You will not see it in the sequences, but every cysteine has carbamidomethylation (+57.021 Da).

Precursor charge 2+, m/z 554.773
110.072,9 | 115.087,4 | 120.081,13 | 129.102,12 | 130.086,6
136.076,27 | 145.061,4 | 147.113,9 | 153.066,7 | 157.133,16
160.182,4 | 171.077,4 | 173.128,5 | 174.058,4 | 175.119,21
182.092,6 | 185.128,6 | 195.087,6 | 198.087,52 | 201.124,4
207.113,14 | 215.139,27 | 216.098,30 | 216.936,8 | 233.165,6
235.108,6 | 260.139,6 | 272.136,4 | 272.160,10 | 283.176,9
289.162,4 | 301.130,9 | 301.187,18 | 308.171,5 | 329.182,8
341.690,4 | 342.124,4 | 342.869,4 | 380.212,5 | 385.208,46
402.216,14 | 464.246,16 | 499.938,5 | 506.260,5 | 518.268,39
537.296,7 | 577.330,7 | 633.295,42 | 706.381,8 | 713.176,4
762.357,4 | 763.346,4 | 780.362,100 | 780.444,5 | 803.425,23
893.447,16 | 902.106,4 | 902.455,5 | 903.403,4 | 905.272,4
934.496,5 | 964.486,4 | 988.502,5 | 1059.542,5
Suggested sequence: GSAIFDTQNR [99%]
Modified residues: none; Calculated mass: 1107.5309 Da; Intensity explained: 50%; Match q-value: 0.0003; Source protein: Acetylornithine aminotransferase (A0A0F7STN9)
Annotation: y6 at 780.362, b3-H2O at 198.087, y5 at 633.295, y4 at 518.268, b3 at 216.098, y1 at 175.119, a4 at 301.187, internal AI-CO at 157.133, y7 at 893.447, immonium F at 120.081, internal SAI at 272.160, b4 at 329.182, internal AI at 185.128, y6-H2O at 762.357, y2 at 289.162, y2-NH3 at 272.136, y8 at 964.486, b2 at 145.061

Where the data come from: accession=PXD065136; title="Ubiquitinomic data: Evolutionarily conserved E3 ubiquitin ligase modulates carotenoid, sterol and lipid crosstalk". The material is from Phaffia rhodozyma. The study asks how the E3 ubiquitin ligase PTR1 regulates carotenoid, sterol and lipid metabolism in the astaxanthin-producing yeast Xanthophyllomyces dendrorhous. Ubiquitinated peptides from wild-type strain CBS 6938 cells were compared with those from a PTR1-disrupted mutant. The enzyme used for digestion was trypsin. Instrument and fragmentation method: Q Exactive HF-X, HCD.